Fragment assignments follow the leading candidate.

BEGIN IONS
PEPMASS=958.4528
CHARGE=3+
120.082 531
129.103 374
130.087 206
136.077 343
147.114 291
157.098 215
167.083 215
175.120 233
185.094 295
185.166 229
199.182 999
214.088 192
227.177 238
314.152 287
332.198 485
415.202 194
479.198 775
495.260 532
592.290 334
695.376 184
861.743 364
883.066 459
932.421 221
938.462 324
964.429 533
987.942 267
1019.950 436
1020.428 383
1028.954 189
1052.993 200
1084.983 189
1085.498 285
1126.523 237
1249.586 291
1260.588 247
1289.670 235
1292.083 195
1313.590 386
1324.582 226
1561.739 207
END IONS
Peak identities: 120.082: F immonium, 129.103: y1-H2O, 130.087: y1-NH3, 136.077: Y immonium, 147.114: y1, 157.098: int. PS-CO, 167.083: int. PS-H2O, 185.094: int. PS, 199.182: a2, 227.177: b2, 332.198: y3, 479.198: int. PSFM(+15.99), 495.260: y4, 695.376: y6, 883.066: y25+++, 932.421: y19-CH4SO++, 938.462: y9, 964.429: y19++, 987.942: b19-H2O++, 1019.950: y20-NH3++, 1052.993: y21-CH4SO++, 1084.983: y21++, 1085.498: y10, 1249.586: y13-CH4SO, 1313.590: y13
Top hit: IIPSFM(+15.99)IQGGDFTHGNGM(+15.99)GGESIYGQK 0.90
Mods: oxidation on M6 and oxidation on M18 | Formula: C125H189N33O41S2 | Calculated mass: 2872.3160 Da | Error: +7.1 ppm | Bond coverage: 10 of 26 | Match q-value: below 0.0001 | Precursor neutral mass: 2872.337 Da | Order not shown by the fragments: P3-M6, I7-Q8, G9-H14, G15-G17, G19-E21, S22-I23, G25-Q26

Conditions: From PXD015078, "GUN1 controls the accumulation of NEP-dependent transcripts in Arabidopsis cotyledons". Sample species: Arabidopsis thaliana. The digest was prepared with trypsin. Source instrument: Q Exactive.